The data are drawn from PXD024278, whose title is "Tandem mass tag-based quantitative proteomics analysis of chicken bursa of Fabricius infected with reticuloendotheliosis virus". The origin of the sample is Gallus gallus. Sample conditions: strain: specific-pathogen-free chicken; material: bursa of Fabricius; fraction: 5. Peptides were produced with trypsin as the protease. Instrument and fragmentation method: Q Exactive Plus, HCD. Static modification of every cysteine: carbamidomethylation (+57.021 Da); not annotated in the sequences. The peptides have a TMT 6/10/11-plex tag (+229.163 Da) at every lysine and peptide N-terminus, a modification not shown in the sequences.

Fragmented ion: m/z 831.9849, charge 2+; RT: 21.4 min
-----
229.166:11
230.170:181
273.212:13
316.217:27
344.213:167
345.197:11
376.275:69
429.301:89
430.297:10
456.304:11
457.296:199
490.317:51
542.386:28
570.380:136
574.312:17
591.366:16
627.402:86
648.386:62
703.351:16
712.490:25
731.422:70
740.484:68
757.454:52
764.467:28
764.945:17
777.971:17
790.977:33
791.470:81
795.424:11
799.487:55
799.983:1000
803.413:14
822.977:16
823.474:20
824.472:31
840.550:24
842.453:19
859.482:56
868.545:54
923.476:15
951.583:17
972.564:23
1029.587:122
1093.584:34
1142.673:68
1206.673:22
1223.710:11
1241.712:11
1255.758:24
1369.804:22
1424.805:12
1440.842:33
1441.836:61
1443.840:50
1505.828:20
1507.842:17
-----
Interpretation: NIIGLQM[+15.9949]GTNK (firm, 99%)
PTMs: oxidation on M7 | Chemical formula: C66[13C]8H129N17[15N]2O21S | Bond coverage: 10 of 10 | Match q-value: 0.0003 | Order taken from the database: none
Annotated peaks: y1 (376.275) | y2 (490.317) | y3 (591.366) | y4 (648.386) | y5 (795.424) | y6 (923.476) | y8 (1093.584) | y9 (1206.673) | b1 (344.213) | b2 (457.296) | b3 (570.380) | b4 (627.402) | b5 (740.484) | b6 (868.545) | y5-CH4SO (731.422) | y6-CH4SO (859.482) | y7-CH4SO (972.564) | y8-CH4SO (1029.587) | y9-CH4SO (1142.673) | y10-CH4SO (1255.758) | b7-CH4SO (951.583) | a1 (316.217) | a2 (429.301) | a3 (542.386) | a5 (712.490) | a6 (840.550) | prec-CH4SO++ (799.983) | prec-H2O++ (822.977) | prec-NH3++ (823.474) | tag ion (230.170)